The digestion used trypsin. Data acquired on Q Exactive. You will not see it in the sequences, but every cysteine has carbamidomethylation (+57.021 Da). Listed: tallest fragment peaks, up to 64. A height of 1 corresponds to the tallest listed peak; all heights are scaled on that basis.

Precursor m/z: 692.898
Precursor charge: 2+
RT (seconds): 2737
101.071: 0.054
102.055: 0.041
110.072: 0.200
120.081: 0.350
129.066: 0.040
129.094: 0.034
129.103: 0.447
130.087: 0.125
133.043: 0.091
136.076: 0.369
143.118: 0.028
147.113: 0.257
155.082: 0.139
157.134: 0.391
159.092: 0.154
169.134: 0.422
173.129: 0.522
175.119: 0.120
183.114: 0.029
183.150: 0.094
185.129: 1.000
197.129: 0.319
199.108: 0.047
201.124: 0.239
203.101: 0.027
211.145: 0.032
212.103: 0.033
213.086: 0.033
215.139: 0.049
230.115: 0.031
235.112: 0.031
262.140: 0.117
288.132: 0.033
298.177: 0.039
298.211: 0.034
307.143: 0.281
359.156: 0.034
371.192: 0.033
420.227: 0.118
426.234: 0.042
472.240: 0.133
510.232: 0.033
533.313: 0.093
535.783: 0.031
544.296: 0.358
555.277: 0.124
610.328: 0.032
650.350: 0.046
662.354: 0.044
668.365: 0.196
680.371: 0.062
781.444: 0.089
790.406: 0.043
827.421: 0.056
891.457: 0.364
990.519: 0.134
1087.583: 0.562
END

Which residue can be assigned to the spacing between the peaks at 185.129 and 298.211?
The distance between the peaks is 113.082, which fits the residue mass of leucine or isoleucine (L/I), 113.084.

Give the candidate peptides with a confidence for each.
  IAIPVTQELICK, secure

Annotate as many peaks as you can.
y1 147.113
y2 307.143
y3 420.227
y4 533.313
y5 662.354
y6 790.406
y7 891.457
y8 990.519
y9 1087.583
y9^2+ 544.296
b2 185.129
b3 298.211
y1-18 129.103
y1-17 130.087
y9-17^2+ 535.783
a2 157.134
internal PV-28 169.134
internal VT-28 173.129
internal VT-18 183.114
internal IP-28 183.150
internal PV 197.129
internal VT 201.124
internal IP 211.145
internal TQ-18 212.103
internal TQ 230.115
internal PVT 298.177
internal TQE 359.156
internal QEL 371.192
internal PVTQ 426.234
internal TQEL 472.240
internal PVTQE 555.277
internal PVTQEL 668.365
Imm-Q 101.071
Imm-E 102.055
Imm-C(cam) 133.043